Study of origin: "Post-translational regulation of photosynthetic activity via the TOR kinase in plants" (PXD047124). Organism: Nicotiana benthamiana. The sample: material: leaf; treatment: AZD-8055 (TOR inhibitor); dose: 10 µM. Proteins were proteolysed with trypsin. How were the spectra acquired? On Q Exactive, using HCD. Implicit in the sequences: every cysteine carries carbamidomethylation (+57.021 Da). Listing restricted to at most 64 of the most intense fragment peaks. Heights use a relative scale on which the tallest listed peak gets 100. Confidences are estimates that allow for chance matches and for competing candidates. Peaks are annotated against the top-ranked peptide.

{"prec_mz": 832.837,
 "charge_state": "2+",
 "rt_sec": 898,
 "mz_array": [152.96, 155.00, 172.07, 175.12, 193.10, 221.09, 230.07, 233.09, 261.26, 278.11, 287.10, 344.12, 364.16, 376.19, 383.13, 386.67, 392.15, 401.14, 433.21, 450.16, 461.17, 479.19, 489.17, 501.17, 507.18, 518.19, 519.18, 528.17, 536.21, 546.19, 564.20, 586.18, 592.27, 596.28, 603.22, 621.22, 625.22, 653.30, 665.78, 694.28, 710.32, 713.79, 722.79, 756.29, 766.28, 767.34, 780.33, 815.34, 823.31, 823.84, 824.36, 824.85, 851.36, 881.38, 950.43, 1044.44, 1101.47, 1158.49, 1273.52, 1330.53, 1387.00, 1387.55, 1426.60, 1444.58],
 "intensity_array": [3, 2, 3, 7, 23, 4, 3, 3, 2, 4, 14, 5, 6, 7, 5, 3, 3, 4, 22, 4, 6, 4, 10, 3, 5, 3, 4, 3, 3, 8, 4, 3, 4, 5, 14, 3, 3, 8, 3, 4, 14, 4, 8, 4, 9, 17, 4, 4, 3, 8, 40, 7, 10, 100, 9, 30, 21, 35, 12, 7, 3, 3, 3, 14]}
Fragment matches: 172.07 -> GGG internal; 175.12 -> y1; 193.10 -> a2; 221.09 -> b2; 278.11 -> b3; 287.10 -> GGGD internal; 364.16 -> a5; 376.19 -> y4; 392.15 -> b5; 433.21 -> y5; 479.19 -> a6; 489.17 -> b6-H2O; 507.18 -> b6; 536.21 -> a7; 546.19 -> b7-H2O; 564.20 -> b7; 596.28 -> y6; 603.22 -> b8-H2O; 621.22 -> b8; 653.30 -> y7; 694.28 -> y17 2+; 710.32 -> y8; 713.79 -> y18-H2O 2+; 722.79 -> y18 2+; 766.28 -> b9-H2O; 767.34 -> y9; 823.31 -> b10-H2O; 823.84 -> parent-H2O 2+; 824.36 -> y10; 881.38 -> y11; 1044.44 -> y12; 1101.47 -> y13; 1158.49 -> y14; 1273.52 -> y15; 1330.53 -> y16; 1387.55 -> y17; 1444.58 -> y18
Peptide: GYGGGDGGYGGGGGYGGGSR - confident
Molecular formula: C68H93N23O27 | Monoisotopic mass: 1663.6611 Da | Matched intensity: 81% | Bonds covered: 16 of 19 | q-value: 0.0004 | Precursor neutral mass: 1663.659 Da